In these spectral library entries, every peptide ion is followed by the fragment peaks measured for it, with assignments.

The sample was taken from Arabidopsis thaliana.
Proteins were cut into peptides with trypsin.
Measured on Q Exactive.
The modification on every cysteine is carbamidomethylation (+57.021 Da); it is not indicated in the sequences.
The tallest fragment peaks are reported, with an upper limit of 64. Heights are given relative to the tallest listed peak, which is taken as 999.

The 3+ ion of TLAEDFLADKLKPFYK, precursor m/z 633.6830
463.186 63 int AEDF
548.271 34
554.302 234 y4
576.266 39
611.872 44 y10^2
682.395 73 y5
685.401 115 y11^2
734.400 18 y12-17^2
742.915 179 y12^2
795.480 64 y6
798.432 49 y13-18^2
807.433 174 y13^2
833.949 74 y14-18^2
842.956 999 y14^2
892.504 29
899.495 65 y15^2
923.578 84 y7
963.532 57
1003.516 85
1038.604 147 y8
1076.622 26
1109.641 276 y9
1131.613 61
1222.719 141 y10
1375.720 47
1484.817 46 y12
Confidence: 99%